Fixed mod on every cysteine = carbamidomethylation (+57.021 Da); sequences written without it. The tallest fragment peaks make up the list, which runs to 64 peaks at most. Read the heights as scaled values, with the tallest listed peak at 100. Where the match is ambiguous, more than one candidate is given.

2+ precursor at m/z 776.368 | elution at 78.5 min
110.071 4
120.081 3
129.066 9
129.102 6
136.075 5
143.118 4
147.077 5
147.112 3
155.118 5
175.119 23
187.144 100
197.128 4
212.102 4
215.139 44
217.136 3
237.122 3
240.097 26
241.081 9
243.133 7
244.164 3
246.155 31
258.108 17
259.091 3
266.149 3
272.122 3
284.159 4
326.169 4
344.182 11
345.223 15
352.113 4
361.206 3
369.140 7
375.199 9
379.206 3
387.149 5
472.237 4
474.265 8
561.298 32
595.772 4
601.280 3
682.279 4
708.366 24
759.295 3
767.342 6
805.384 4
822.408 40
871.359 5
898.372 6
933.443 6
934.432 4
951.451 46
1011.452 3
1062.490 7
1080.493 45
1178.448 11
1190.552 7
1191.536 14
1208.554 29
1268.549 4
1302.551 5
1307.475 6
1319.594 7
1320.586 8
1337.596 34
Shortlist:
1. TLEQQ(+0.98)ENFSEVAR: high, 99%
PTMs: deamidation on Q5; Calculated mass: 1550.7213 Da; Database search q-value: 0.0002; Order not shown by the fragments: T1-L2
Annotated peaks:
  187.144 a(2)
  951.451 y(8)
  1080.493 y(9)
  215.139 b(2)
  822.408 y(7)
  1337.596 y(11)
  561.298 y(5)
  246.155 y(2)
  1208.554 y(10)
  240.097 int(EQ-H2O)
  708.366 y(6)
  175.119 y(1)
  258.108 int(EQ)
  345.223 y(3)
  344.182 b(3)
  241.081 int(Q(+0.98)E-H2O)
  474.265 y(4)
  1319.594 y(11)-H2O
  369.140 int(EQQ(+0.98)-H2O)
  243.133 int(LE)
  1062.490 y(9)-H2O
  933.443 y(8)-H2O
  387.149 int(EQQ(+0.98))
  595.772 y(10)-H2O 2+
  934.432 y(8)-NH3
  326.169 b(3)-H2O
  197.128 b(2)-H2O
  472.237 b(4)
  805.384 y(7)-NH3
  601.280 b(5)
  259.091 int(Q(+0.98)E)
  120.081 immonium F

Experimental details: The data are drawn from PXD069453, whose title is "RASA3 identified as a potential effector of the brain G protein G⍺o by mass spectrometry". The sample under study is from Mus musculus. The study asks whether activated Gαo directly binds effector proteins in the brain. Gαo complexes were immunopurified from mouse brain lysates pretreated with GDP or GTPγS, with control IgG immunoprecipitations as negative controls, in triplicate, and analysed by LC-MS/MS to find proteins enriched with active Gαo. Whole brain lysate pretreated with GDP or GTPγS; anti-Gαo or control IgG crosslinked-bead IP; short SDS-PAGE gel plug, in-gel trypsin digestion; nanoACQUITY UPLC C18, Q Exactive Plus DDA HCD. Sample conditions: material: whole brain lysate immunoprecipitate; treatment: anti-Gαo IP, GTPγS; dose: 100 µM nucleotide; extract: gel plug in-gel tryptic digest. The peptides come from proteins digested with trypsin. Instrument used: Q Exactive Plus.